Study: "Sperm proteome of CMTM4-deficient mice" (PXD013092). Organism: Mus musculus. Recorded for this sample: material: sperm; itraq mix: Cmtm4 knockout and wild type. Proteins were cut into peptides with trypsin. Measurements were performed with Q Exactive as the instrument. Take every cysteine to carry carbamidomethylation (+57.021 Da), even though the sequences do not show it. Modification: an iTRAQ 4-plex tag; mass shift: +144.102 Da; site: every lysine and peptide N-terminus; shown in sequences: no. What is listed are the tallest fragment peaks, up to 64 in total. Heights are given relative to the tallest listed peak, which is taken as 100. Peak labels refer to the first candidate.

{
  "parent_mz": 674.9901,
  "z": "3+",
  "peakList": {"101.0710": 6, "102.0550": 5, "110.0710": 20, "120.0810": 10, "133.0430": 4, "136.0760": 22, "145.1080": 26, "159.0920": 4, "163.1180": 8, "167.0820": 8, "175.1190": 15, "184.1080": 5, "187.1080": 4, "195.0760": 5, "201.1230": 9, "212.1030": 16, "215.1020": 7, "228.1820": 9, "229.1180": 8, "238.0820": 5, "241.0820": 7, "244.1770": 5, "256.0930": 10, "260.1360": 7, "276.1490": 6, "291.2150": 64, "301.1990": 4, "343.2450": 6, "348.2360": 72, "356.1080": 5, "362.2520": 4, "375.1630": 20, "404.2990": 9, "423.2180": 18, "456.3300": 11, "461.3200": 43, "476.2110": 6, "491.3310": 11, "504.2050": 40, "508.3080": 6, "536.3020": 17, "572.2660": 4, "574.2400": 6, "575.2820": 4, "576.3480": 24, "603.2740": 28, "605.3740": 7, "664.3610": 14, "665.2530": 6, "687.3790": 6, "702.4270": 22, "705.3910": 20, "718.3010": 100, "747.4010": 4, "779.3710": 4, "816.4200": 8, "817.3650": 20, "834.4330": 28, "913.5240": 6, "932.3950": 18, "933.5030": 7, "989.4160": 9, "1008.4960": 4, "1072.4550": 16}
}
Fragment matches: b5 718.30; y2 348.24; y1 291.22; y3 461.32; b3 504.21; b4 603.27; y6 834.43; tag ion 145.11; y4 576.35; y5 705.39; b6 817.37; b2 375.16; b7 932.40; b9-H2O 1072.46; b8 989.42; int(TV) 201.12; y6-H2O 816.42; int(EV) 229.12; b1 260.14; int(VD) 215.10; y7 933.50; y5-H2O 687.38; a3 476.21; E immonium 102.06; int(VD-CO) 187.11; a4 575.28
Plausible peptides: {"DDEVDVDGTVEEDLGK": 0.99}
Molecular formula: C78[13C]6H135N19[15N]2O36; Calculated mass: 2021.9521 Da; Explained intensity: 64%; Bonds covered: 15 of 15; Protein match: Endoplasmin (Hsp90b1, P08113); Position in protein: 22-37; Organism: Mus musculus; Precursor neutral mass: 2021.948 Da; Cleavage: one end was not made by the enzyme